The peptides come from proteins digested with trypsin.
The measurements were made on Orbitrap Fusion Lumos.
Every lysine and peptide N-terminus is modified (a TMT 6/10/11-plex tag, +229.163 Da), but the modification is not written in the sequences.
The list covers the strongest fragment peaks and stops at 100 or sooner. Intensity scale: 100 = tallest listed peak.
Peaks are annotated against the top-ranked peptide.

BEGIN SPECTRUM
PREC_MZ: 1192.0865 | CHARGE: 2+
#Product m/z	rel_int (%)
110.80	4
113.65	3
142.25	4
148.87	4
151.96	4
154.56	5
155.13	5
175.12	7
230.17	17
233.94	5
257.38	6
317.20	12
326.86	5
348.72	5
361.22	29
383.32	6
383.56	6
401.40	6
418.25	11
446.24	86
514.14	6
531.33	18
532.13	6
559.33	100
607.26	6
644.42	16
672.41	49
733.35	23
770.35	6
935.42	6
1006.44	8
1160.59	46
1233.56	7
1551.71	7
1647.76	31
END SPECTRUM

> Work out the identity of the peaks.
175.12,y1
361.22,y3
733.35,y6
1006.44,y9
1233.56,y11
317.20,b1
446.24,b2
559.33,b3
672.41,b4
1647.76,y15-CH4SO
418.25,a2
531.33,a3
644.42,a4
230.17,intact tag

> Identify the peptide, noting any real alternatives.
SEIIPM(ox)FSNLASDEQDSVR
Estimated confidence: 0.99

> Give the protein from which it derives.
Protein phosphatase 2 scaffold subunit Aalpha (PPP2R1A, A0A8C0PVK3), residues 203 to 221.